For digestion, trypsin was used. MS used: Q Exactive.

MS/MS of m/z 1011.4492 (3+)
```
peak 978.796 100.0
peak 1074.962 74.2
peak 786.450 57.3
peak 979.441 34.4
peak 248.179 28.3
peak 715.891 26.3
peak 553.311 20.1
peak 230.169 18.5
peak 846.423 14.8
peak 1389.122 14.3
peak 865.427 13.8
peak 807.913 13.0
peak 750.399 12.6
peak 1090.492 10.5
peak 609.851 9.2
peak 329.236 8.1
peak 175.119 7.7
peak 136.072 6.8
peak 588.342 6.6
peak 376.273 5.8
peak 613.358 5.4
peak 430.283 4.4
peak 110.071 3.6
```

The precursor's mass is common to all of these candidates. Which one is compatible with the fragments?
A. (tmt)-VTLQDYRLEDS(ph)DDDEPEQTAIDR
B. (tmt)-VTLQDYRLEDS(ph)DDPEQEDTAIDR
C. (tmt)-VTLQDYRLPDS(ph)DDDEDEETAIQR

Choice C ((tmt)-VTLQDYRLPDS(ph)DDDEDEETAIQR). Matches among the b and y ions: 6 for A, 6 for B and 10 for C.

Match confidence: 0.99
Interpreted peaks:
| m/z | ion |
|---|---|
| 175.119 | y1 |
| 230.169 | intact tag |
| 329.236 | b1 |
| 430.283 | b2 |
| 553.311 | b7²⁺ |
| 588.342 | y5 |
| 609.851 | b8²⁺ |
| 715.891 | b10²⁺ |
| 750.399 | b11-H3PO4²⁺ |
| 786.450 | b5 |
| 807.913 | b12-H3PO4²⁺ |
| 846.423 | y7 |
| 865.427 | b13-H3PO4²⁺ |
| 978.796 | precursor-H3PO4³⁺ |
| 1074.962 | y18-H3PO4²⁺ |
| 1090.492 | y9 |